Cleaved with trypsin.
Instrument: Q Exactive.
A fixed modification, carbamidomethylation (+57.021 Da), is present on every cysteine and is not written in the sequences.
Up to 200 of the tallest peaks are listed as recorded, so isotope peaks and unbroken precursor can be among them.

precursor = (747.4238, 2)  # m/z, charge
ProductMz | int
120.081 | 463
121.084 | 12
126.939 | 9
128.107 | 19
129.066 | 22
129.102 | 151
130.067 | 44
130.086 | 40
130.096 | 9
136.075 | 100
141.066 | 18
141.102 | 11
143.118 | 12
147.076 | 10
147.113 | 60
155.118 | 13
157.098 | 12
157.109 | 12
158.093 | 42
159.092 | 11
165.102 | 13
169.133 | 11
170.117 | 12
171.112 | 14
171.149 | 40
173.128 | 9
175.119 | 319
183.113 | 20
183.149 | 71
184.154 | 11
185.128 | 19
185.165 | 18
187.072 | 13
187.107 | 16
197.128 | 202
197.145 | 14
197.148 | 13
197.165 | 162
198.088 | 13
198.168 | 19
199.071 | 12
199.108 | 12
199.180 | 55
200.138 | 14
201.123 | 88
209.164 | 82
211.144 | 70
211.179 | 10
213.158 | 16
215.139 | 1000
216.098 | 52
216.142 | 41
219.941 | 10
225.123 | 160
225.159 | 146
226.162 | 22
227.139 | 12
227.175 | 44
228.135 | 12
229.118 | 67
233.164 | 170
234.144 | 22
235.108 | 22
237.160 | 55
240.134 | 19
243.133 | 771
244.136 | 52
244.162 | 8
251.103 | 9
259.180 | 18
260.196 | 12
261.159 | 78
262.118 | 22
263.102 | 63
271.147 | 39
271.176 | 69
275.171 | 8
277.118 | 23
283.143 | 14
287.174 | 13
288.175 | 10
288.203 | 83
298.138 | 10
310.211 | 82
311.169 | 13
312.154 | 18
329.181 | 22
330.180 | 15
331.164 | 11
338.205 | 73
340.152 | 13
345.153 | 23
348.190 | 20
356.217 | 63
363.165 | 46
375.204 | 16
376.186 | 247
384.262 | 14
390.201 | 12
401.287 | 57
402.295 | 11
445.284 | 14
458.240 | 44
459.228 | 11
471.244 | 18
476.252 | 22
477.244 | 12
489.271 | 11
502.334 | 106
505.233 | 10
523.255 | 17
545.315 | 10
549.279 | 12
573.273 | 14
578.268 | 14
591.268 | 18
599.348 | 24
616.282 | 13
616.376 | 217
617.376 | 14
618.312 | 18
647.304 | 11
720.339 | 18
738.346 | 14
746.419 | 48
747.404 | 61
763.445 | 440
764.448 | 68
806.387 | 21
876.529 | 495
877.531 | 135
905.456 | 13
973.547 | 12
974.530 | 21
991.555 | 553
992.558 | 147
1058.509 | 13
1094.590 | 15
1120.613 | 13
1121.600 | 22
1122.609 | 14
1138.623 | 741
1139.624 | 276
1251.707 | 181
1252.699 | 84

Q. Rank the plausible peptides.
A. ELIFDLFNTILR 99%

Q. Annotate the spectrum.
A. 120.08 is F immonium, 121.08 is F immonium 13C, 157.11 is y1-H2O, 158.09 is y1-NH3, 175.12 is y1, 198.09 is internal-NT-H2O, 199.18 is internal-LI-CO, 201.12 is internal-DL-CO, 215.14 is a2, 216.10 is internal-NT, 216.14 is a2 13C, 225.12 is b2-H2O, 227.18 is internal-LI, 229.12 is internal-DL, 233.16 is internal-IF-CO, 235.11 is internal-FD-CO, 243.13 is b2, 244.14 is b2 13C, 261.16 is internal-IF, 262.12 is internal-FN, 263.10 is internal-FD, 271.18 is y2-NH3, 288.20 is y2, 311.17 is internal-NTI-H2O, 329.18 is internal-NTI, 338.21 is b3-H2O, 345.15 is internal-FNT-H2O, 356.22 is b3, 363.17 is internal-FNT, 375.20 is internal-LFN, 376.19 is internal-IFD, 384.26 is y3-NH3, 401.29 is y3, 476.25 is internal-LFNT, 489.27 is internal-LIFD, 502.33 is y4, 523.26 is internal-FDLF, 599.35 is y5-NH3, 616.38 is y5, 617.38 is y5 13C, 618.31 is b5, 763.45 is y6, 764.45 is y6 13C, 876.53 is y7, 877.53 is y7 13C, 973.55 is y8-H2O, 974.53 is y8-NH3, 991.56 is y8, 992.56 is y8 13C, 1120.61 is y9-H2O, 1121.60 is y9-NH3, 1122.61 is y9-NH3 13C, 1138.62 is y9, 1139.62 is y9 13C, 1251.71 is y10